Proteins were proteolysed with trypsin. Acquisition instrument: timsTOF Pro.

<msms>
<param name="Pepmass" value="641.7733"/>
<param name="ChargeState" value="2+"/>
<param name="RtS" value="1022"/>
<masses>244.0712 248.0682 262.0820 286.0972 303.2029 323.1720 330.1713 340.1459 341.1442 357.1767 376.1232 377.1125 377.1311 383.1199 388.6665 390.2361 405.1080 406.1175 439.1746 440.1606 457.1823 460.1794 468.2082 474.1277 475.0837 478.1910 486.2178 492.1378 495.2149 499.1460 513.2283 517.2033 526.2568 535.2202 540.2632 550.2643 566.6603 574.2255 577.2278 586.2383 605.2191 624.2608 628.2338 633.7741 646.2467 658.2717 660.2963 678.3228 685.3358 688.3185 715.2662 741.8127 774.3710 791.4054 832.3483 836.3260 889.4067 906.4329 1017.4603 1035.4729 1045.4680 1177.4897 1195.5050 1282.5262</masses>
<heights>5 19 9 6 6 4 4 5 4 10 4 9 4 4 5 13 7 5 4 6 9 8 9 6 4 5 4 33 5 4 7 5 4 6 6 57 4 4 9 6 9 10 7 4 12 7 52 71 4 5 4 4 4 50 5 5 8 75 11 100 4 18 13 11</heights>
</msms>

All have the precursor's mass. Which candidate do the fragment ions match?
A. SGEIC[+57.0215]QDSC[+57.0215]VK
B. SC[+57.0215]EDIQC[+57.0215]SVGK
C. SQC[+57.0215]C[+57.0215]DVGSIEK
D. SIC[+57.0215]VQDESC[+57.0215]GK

B
Matching the b and y ions to the spectrum gives 1 for A, 12 for B, 2 for C and 2 for D.

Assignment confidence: 99%
What each peak is:
b2 248.0682
y3 303.2029
internal DIQ 357.1767
b3 377.1125
y4 390.2361
internal C[+57.0215]ED 405.1080
b4-18 474.1277
internal EDIQ 486.2178
b4 492.1378
internal DIQC[+57.0215] 517.2033
y5 550.2643
a5 577.2278
b5 605.2191
y6 678.3228
b6-18 715.2662
y7 791.4054
y8-17 889.4067
y8 906.4329
y9-18 1017.4603
y9 1035.4729
y10-18 1177.4897
y10 1195.5050